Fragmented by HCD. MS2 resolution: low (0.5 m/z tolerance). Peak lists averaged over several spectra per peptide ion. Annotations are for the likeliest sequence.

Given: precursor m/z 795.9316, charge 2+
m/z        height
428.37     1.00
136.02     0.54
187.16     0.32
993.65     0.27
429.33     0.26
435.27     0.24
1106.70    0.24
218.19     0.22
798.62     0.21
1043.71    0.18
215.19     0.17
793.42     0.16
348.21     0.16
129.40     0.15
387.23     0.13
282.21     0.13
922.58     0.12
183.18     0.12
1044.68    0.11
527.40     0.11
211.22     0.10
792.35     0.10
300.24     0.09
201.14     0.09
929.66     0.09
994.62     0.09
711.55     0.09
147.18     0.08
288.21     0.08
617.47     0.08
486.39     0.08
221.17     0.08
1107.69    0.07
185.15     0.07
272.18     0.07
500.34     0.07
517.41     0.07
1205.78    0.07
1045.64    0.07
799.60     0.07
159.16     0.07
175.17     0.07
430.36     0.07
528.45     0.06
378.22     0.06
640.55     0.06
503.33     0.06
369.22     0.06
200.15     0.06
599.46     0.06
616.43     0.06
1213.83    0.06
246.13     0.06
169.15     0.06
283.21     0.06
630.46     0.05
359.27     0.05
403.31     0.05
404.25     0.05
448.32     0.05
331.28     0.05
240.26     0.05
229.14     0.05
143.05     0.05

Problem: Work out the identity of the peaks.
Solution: imm. Y at 136.02 | y1 at 147.18 | a2 at 187.16 | y2-H2O at 200.15 | y2-NH3 at 201.14 | b2 at 215.19 | y2 at 218.19 | y3 at 331.28 | b3 at 378.22 | y4 at 428.37 | y4 isotope at 429.33 | b4 at 435.27 | y5 at 527.40 | y6 at 640.55 | y7 at 711.55 | b7 at 793.42 | y8 at 798.62 | y8 isotope at 799.60 | y9 at 929.66 | y10 at 1043.71 | y10 isotope at 1044.68 | y12 at 1213.83

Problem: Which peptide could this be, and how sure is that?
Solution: DVYGINMSALVPLAK
Confidence in the match: firm, 99%